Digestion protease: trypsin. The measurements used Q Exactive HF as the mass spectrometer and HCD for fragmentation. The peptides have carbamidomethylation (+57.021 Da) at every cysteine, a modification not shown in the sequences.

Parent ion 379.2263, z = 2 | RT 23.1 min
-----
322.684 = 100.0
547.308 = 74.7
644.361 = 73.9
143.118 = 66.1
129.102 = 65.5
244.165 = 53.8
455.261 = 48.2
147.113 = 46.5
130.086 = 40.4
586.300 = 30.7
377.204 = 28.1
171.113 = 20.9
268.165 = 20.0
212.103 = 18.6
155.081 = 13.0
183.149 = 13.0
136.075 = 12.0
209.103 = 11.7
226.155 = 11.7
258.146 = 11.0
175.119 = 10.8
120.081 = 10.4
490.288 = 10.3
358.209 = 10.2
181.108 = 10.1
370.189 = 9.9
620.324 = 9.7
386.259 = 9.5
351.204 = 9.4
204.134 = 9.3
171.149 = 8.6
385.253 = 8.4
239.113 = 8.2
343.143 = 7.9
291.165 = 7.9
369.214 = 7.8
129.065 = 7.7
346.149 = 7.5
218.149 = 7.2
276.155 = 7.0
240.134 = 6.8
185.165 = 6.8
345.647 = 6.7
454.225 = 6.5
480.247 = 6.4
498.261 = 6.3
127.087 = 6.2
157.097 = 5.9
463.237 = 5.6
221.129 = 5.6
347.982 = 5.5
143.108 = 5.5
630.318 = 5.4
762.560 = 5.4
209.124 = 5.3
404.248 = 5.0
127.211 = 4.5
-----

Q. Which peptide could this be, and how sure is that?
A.
  LPGITEK: 0.99

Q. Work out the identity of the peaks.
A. y1 (147.113); y2 (276.155); y3 (377.204); y4 (490.288); y5 (547.308); y6 (644.361); y6^2 (322.684); b3 (268.165); y1-18 (129.102); y1-17 (130.086); y2-18 (258.146); a2 (183.149); internal-PG-28 (127.087); internal-GI-28 (143.118); internal-PG (155.081); internal-GI (171.113); internal-PGIT (369.214)

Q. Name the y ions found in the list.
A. y1, y2, y3, y4, y5 and y6.

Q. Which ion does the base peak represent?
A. It is y6^2 at m/z 322.684: the last 6 residues (PGITEK), charge 2+.

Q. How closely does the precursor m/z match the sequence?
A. That is an error of -0.1 ppm, since the calculated m/z is 379.2264.